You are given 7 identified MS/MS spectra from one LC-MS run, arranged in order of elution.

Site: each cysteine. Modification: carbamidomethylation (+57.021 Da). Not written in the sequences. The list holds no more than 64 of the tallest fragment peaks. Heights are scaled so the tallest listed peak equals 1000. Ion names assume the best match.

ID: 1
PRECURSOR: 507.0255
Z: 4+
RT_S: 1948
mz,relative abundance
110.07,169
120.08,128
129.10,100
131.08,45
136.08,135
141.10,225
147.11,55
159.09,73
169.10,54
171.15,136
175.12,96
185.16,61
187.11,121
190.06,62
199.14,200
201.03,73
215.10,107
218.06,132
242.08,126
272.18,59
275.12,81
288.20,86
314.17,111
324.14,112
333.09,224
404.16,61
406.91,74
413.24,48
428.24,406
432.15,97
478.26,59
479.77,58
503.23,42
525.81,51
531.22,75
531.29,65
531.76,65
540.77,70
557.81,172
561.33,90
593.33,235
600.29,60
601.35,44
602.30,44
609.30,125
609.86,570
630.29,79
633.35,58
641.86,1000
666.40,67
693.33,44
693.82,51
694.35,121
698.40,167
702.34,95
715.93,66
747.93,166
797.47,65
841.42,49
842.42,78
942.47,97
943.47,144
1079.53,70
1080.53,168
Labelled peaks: y1+ at 175.12, a2+ at 190.06, b2+ at 218.06, int DVV at 314.17, b3+ at 333.09, a4+ at 404.16, int DVVV at 413.24, y12+++ at 428.24, b4+ at 432.15, y8++ at 479.77, a5+ at 503.23, y10-CH4SO++ at 525.81, b5+ at 531.22, y10++ at 557.81, y11-CH4SO++ at 561.33, y11++ at 593.33, a6+ at 602.30, y12-CH4SO++ at 609.86, b6+ at 630.29, y12-NH3++ at 633.35, y12++ at 641.86, y13-CH4SO++ at 666.40, y13++ at 698.40, y14-CH4SO++ at 715.93, y14++ at 747.93, y15++ at 797.47
Leading candidate: GCDVVVIPAGVPRKPGM(+15.99)TR
Chance of being right: 99%
Modifications: oxidation on M17
Precursor error: +3.4 ppm
Intensity explained: 54%
Order taken from the database: G1-C2, G10-V11, P12-T18

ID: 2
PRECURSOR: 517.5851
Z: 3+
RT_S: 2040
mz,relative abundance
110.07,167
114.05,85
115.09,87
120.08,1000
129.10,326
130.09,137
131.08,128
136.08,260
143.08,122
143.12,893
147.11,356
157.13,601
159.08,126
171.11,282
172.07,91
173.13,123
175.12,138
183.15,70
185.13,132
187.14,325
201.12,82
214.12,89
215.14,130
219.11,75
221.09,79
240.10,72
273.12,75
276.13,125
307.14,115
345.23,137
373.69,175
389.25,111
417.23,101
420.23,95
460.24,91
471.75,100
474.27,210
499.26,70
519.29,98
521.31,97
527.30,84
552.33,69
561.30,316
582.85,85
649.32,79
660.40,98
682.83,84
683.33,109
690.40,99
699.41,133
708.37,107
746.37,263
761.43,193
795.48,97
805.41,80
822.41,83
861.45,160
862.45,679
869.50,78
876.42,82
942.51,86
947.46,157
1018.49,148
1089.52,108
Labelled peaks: Imm-F at 120.08, y1+ at 175.12, a2+ at 187.14, b2+ at 215.14, y3+ at 345.23, y4+ at 474.27, y5+ at 561.30, y6+ at 708.37, y7+ at 822.41
Leading candidate: TLEQQENFSEVAR
Chance of being right: 99%
Modifications: none
Precursor error: -2.4 ppm
Intensity explained: 22%
Organism: Mus musculus
Order taken from the database: T1-L2, E3-E6, V11-A12

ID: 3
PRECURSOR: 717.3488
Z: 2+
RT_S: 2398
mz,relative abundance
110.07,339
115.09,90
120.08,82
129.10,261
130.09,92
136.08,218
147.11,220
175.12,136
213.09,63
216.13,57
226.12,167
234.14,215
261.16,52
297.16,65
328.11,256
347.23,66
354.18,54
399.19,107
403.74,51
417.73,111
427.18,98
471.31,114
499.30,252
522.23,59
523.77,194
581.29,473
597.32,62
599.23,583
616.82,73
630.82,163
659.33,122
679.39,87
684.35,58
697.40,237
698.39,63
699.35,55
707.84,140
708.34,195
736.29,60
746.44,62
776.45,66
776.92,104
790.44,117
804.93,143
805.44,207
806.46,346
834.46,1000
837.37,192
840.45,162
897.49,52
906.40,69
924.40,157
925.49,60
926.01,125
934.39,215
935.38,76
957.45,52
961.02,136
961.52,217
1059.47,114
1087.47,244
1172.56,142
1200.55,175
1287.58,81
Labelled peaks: y1-H2O+ at 129.10, y1-NH3+ at 130.09, Imm-Y at 136.08, y1+ at 147.11, y2-H2O+ at 216.13, y2+ at 234.14, y3+ at 347.23, b4+ at 522.23, y5+ at 597.32, parent-H2O++ at 708.34, b7+ at 837.37, b8-H2O+ at 906.40, b8+ at 924.40, a9+ at 1059.47, b9+ at 1087.47, b10+ at 1200.55, b11+ at 1287.58
Leading candidate: SRYDSIDSYLSK
Chance of being right: 99%
Modifications: none
Precursor error: -0.3 ppm
Intensity explained: 25%
Order taken from the database: S1-D4, S5-D7

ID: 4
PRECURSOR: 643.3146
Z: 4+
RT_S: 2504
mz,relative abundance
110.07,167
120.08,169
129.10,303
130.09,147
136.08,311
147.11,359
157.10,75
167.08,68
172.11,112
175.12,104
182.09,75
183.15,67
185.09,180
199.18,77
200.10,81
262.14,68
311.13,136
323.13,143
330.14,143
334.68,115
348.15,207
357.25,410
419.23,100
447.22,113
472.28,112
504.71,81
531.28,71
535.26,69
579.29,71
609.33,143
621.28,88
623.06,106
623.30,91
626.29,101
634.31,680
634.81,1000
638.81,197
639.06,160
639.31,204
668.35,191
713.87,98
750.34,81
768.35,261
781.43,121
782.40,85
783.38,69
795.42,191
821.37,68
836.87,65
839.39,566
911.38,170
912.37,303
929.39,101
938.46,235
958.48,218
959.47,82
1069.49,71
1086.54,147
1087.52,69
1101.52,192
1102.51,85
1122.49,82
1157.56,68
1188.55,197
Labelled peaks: Imm-H at 110.07, Imm-Y at 136.08, y1+ at 175.12, b3-NH3+ at 323.13, y5++ at 334.68, y4+ at 531.28, b11++ at 621.28, parent-H2O++++ at 638.81, parent-NH3++++ at 639.06, b6+ at 639.31, y5+ at 668.35, y12++ at 713.87, y6+ at 781.43, y20+++ at 782.40, b7+ at 795.42, b15-H2O++ at 836.87
Leading candidate: QPNLADRDSM(+15.99)PYTNAVIHEVQR
Chance of being right: 90%
Modifications: oxidation on M10
Precursor error: -2.0 ppm
Intensity explained: 22%
Organism: Mus musculus
Order taken from the database: Q1-P2, N3-D6, D8-M10, Y12-V16, E19-Q21

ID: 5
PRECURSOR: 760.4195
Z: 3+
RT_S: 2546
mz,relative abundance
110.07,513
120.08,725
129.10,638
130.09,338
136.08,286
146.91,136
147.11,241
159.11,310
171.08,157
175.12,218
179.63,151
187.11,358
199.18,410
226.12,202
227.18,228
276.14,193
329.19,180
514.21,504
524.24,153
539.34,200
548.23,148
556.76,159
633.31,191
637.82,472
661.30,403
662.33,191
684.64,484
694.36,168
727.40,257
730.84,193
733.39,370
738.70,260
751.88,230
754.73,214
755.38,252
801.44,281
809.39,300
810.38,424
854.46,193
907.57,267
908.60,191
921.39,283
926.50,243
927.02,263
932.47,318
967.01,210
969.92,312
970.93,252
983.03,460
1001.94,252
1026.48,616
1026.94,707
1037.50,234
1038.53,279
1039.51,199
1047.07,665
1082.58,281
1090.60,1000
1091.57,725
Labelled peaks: Imm-H at 110.07, Imm-F at 120.08, y1-H2O+ at 129.10, y1-NH3+ at 130.09, y1+ at 147.11, a2+ at 159.11, b2+ at 187.11, b3-H2O+ at 226.12, y4+ at 539.34, y19+++ at 727.40, y6+ at 801.44, b9+ at 907.57, y15++ at 926.50, y7+ at 932.47, y16++ at 983.03, y18++ at 1047.07, y19++ at 1090.60
Leading candidate: VSGALIRPLPSQQMFDHVRK
Chance of being right: 90%
Modifications: none
Precursor error: -0.1 ppm
Intensity explained: 37%
Organism: Mus musculus
Order taken from the database: G3-A4, I6-L9, P10-Q13, F15-D16, H17-R19

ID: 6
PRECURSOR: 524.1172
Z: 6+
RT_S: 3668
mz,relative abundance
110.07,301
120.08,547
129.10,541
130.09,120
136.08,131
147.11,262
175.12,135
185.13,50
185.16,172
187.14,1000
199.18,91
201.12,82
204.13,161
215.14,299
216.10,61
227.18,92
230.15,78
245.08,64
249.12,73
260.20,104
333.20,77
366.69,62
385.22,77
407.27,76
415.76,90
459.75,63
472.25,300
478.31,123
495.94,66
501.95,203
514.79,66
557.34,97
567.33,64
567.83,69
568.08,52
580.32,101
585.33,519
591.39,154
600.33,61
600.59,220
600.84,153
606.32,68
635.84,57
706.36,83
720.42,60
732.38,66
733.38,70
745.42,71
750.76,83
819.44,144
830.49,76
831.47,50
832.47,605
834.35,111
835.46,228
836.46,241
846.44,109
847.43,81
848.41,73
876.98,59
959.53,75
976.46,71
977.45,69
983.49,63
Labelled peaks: Imm-H at 110.07, Imm-F at 120.08, y1-H2O+ at 129.10, y1-NH3+ at 130.09, y1+ at 147.11, a2+ at 187.14, y2+ at 204.13, b2+ at 215.14, int IRSD at 472.25, y11++ at 580.32, b11-H2O++ at 635.84, y8+ at 846.44, y16++ at 876.98, y9+ at 959.53
Leading candidate: ITKFENAFLSHVISQHQSLLGNIRSDGK
Chance of being right: 90%
Modifications: none
Precursor error: +0.7 ppm
Intensity explained: 41%
Organism: Mus musculus
Order taken from the database: I1-T2, K3-V12, I13-Q17, S18-L19, G21-D26

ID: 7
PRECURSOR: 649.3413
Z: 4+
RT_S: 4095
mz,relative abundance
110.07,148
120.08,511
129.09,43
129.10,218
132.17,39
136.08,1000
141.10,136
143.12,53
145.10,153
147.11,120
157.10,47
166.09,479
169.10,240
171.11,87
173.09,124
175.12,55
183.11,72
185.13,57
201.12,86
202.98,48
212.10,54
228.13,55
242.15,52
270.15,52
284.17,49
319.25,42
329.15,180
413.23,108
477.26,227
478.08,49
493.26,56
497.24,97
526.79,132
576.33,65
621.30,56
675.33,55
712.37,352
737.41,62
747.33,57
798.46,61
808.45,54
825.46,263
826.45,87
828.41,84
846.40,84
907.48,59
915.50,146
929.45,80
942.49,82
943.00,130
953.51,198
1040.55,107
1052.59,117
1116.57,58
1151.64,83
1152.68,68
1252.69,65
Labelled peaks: Imm-F at 120.08, Imm-Y at 136.08, int PA-CO at 141.10, y1+ at 166.09, int PA at 169.10, int SL-H2O at 183.11, int SL at 201.12, int PN at 212.10, int QV at 228.13, int IQ at 242.15, y2+ at 329.15, b8++ at 413.23, b9++ at 477.26, y4+ at 497.24, b10++ at 526.79, b11++ at 576.33, y11++ at 621.30, b7+ at 712.37, b8-NH3+ at 808.45, b8+ at 825.46, b18++ at 942.49, b18++ M+1 at 943.00, b9+ at 953.51, b20-H2O++ at 1040.55, b10+ at 1052.59, b11+ at 1151.64, b12+ at 1252.69
Leading candidate: RPNSGSLIQVVTTDGKTELTPAYF
Chance of being right: 90%
Modifications: none
Precursor error: -1.0 ppm
Intensity explained: 68%
Organism: Mus musculus
Order taken from the database: R1-L7, D14-E18, L19-T20, P21-A22

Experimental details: The study's record names Homo sapiens and Mus musculus. Experimental condition: strain: C57BL/6; material: cerebellum; genotype: Sacs knockout; extract: whole tissue lysate (8 M urea); method: Orbitrap Exploris 480. Proteins were digested with trypsin. Peptides were fragmented with HCD.